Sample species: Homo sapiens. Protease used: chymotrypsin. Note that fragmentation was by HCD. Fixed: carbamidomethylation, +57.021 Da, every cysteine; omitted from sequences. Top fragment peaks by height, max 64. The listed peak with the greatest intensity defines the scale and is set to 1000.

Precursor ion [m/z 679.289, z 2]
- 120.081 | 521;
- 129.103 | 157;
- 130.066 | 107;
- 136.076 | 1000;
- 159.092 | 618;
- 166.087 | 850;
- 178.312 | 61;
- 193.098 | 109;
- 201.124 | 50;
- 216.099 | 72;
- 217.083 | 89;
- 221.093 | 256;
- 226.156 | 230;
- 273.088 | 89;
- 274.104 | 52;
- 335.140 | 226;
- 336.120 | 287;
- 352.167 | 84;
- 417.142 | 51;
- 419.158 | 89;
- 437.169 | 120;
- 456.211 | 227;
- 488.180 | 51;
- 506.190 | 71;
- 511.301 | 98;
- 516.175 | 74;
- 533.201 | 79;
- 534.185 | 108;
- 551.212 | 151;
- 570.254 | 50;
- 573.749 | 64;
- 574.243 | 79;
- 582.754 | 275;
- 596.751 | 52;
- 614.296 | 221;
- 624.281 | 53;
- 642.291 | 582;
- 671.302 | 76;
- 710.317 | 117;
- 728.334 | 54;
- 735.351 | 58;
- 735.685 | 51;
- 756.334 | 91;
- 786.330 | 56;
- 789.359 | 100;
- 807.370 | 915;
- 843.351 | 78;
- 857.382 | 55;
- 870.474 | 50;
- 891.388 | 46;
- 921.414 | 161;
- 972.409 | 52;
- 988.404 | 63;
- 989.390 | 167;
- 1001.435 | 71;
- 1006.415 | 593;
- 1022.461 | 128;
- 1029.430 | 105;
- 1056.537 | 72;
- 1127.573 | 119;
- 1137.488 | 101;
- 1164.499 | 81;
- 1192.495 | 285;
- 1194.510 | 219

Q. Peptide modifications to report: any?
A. No reportable modification.

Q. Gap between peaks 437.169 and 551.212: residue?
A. Measured gap 114.043 versus residue mass 114.043: a match to asparagine (N).

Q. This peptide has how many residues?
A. It contains 11 residues.

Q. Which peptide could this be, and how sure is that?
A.
1. YGDTNPKDDWF (99%)

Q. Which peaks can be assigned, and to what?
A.
mz,ion
120.081,imm(F)
136.076,imm(Y)
159.092,imm(W)
166.087,y1
193.098,a2
216.099,int(TN)
217.083,int(DT)
221.093,b2
226.156,int(PK)
274.104,int(GDT)
336.120,b3
352.167,y2
417.142,int(DDW)
419.158,b4-H2O
437.169,b4
456.211,int(PKDD)
533.201,b5-H2O
534.185,b5-NH3
551.212,b5
596.751,b10²⁺
642.291,int(PKDDW)
710.317,y5
789.359,y6-H2O
807.370,y6
891.388,b8
921.414,y7
988.404,b9-H2O
989.390,b9-NH3
1006.415,b9
1022.461,y8
1137.488,y9
1164.499,a10
1192.495,b10
1194.510,y10

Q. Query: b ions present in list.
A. b2, b3, b4, b5, b8, b9 and b10.

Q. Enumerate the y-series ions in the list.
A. y1, y2, y5, y6, y7, y8, y9 and y10.

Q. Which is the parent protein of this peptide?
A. Sex hormone-binding globulin (SHBG, P04278), residues 86 to 96.

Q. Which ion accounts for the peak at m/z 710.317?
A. Ion y5 is the peak at m/z 710.317: the last 5 residues (KDDWF), charge 1+.